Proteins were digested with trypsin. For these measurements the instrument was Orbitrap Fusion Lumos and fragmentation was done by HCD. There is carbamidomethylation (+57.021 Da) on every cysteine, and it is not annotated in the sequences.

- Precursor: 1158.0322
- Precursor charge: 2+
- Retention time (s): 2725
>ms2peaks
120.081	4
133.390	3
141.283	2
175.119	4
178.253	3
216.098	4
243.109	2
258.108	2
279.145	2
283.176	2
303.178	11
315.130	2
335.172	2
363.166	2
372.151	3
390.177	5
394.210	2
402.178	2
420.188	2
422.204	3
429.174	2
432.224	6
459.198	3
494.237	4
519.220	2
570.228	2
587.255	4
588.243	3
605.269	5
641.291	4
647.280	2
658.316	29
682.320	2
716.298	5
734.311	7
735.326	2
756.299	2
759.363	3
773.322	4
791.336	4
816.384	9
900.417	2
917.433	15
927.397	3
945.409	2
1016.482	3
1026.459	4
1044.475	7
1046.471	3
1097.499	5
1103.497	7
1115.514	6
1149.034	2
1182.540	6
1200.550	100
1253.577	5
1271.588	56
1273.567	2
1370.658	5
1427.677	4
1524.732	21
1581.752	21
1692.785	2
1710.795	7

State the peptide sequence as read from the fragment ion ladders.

The neutral mass calculated from the precursor m/z 1158.0322 and charge 2+ is 2314.050 Da.

Reading the y ions from the C-terminus, with water plus a proton (19.018) as the start:
y1 175.119: +156.101 = R
y2 303.178: +128.059 = Q
y3 432.224: +129.046 = E
y5 658.316: +226.092 = a gap that could be E + P
y6 759.363: +101.047 = T
y7 816.384: +57.021 = G
y8 917.433: +101.049 = T
y9 1046.471: +129.038 = E
y10 1103.497: +57.026 = G
y11 1200.550: +97.053 = P
y12 1271.588: +71.038 = A
y13 1370.658: +99.070 = V
y14 1427.677: +57.019 = G
y15 1524.732: +97.055 = P
y16 1581.752: +57.020 = G
y17 1710.795: +129.043 = E
Delta (MH+ - last y): 604.26 = residues left unassigned

Start at 1.007 (a proton) and follow the b series from the N-terminus:
b(n) 216.098: +215.091 = a gap that could be N + T, or Q + S
b(n) 363.166: +147.068 = F
b(n) 420.188: +57.022 = G
b(n) 605.269: +185.081 = a gap that could be A + N, or G + Q
b(n) 734.311: +129.042 = E
b(n) 791.336: +57.025 = G
b(n) 945.409: +154.073 = a gap that could be G + P
b(n) 1044.475: +99.066 = V
b(n) 1115.514: +71.039 = A

Putting the steps together: [215.091 Da]FG[185.081 Da]EGPGVAPGETGT[226.092 Da]EQR. This is not a full sequence.

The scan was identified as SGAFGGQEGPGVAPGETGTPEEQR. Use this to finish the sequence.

Gap 215.091 -> SGA (215.091)
Gap 185.081 -> GQ (185.080)
Gap 226.092 -> PE (226.095)
The peptide's calculated mass is 2314.046 Da.

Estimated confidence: 0.99
Annotation: imm(F) (120.08) | y1 (175.12) | b3 (216.10) | internal GGQ (243.11) | internal QE (258.11) | y2 (303.18) | internal GQE (315.13) | a4 (335.17) | b4 (363.17) | internal GGQE (372.15) | internal FGGQ (390.18) | b5-H2O (402.18) | b5 (420.19) | y3 (432.22) | b6-H2O (459.20) | b7-H2O (587.26) | b7-NH3 (588.24) | b7 (605.27) | y5-NH3 (641.29) | y5 (658.32) | b8-H2O (716.30) | b8 (734.31) | y6 (759.36) | b9-H2O (773.32) | b9 (791.34) | y7 (816.38) | y8 (917.43) | b11-H2O (927.40) | b11 (945.41) | a12 (1016.48) | b12-H2O (1026.46) | b12 (1044.48) | y9 (1046.47) | b13-H2O (1097.50) | y10 (1103.50) | b13 (1115.51) | precursor-H2O++ (1149.03) | y11-H2O (1182.54) | y11 (1200.55) | y12-H2O (1253.58) | y12 (1271.59) | y13 (1370.66) | y14 (1427.68) | y15 (1524.73) | y16 (1581.75) | y17-H2O (1692.79) | y17 (1710.80)